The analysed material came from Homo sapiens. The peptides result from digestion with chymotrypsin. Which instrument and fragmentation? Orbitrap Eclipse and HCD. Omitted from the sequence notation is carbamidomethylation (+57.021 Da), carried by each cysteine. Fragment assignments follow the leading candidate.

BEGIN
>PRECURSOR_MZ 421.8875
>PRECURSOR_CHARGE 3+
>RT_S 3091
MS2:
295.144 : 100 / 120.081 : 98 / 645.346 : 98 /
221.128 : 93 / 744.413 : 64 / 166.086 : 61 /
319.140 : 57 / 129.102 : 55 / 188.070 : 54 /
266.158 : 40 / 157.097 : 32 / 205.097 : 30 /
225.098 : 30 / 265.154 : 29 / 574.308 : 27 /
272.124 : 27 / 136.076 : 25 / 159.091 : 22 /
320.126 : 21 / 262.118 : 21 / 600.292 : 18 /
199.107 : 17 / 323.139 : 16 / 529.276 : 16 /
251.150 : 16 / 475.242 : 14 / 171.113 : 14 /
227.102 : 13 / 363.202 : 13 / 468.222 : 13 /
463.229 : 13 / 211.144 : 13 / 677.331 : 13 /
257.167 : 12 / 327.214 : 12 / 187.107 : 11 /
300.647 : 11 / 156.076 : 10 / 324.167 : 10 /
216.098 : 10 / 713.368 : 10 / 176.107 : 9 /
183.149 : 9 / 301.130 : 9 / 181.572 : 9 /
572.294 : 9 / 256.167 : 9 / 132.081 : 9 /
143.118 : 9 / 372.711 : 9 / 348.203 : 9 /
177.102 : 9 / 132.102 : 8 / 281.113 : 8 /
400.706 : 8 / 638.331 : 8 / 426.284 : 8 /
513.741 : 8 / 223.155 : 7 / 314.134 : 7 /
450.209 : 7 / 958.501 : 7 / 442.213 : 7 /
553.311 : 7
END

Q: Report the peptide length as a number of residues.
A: Its length is 11 residues.

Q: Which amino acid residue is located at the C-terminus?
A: Y, tyrosine.

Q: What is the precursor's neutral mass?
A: A neutral mass of 1262.641 Da follows from (m/z − 1.00728) × 3.

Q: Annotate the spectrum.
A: 120.081: Imm-F; 136.076: Imm-Y; 221.128: a2; 272.124: internal-GDV; 301.130: y2-18; 319.140: y2; 320.126: internal-FGD; 327.214: internal-AVR; 372.711: y6(2+); 426.284: internal-VAVR; 475.242: y3; 574.308: y4; 645.346: y5; 744.413: y6; 958.501: y8

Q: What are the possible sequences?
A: TFGDVVAVRHY
Confidence: 99%
Close rivals: none

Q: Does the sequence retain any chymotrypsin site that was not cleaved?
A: Number missed: 1, directly after F2.